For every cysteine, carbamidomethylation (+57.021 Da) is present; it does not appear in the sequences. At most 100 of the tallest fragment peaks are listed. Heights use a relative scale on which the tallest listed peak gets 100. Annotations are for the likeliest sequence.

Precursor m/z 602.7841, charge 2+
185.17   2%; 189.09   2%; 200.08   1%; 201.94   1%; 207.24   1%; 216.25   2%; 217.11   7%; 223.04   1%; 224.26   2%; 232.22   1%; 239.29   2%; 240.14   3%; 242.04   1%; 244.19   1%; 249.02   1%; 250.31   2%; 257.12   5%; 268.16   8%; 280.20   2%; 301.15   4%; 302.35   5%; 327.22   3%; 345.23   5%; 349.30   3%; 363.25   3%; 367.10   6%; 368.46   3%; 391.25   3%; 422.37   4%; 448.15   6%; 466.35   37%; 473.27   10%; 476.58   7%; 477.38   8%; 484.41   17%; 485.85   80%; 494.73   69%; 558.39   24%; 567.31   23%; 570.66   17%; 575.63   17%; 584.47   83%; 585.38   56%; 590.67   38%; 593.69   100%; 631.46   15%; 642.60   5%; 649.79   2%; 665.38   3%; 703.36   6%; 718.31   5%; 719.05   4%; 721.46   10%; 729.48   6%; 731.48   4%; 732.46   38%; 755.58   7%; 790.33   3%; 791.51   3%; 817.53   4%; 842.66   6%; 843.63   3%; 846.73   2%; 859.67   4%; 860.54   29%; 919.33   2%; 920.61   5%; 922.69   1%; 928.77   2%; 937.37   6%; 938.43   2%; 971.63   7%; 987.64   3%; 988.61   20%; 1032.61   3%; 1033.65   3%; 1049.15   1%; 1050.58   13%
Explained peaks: 593.69 is prec-18^2+, 485.85 is y8-18^2+, 494.73 is y8^2+, 732.46 is y6, 466.35 is y4-18, 860.54 is y7, 988.61 is y8, 484.41 is y4, 631.46 is y5, 1050.58 is b9, 473.27 is b4, 721.46 is b6, 268.16 is y2, 217.11 is b2, 971.63 is y8-17, 937.37 is b8, 703.36 is b6-18, 345.23 is b3, 1032.61 is b9-18, 327.22 is b3-18, 790.33 is b7-18, 250.31 is y2-18, 938.43 is b8 isotope
Proposed peptide: SEQQTM(+15.99)SELK(+8.01)
Confidence: 0.99
Precursor error: +0.3 ppm; Intensity explained: 54%; Backbone bonds with an ion: 7 of 9; Observed mass: 1203.554 Da

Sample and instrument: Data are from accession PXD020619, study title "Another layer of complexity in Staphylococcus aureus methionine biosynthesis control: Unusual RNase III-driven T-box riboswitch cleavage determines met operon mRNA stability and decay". Sampled organism(s): Staphylococcus aureus subsp. aureus str. Newman. Cleaved with trypsin. Fragment m/z values are accurate only to about 0.5.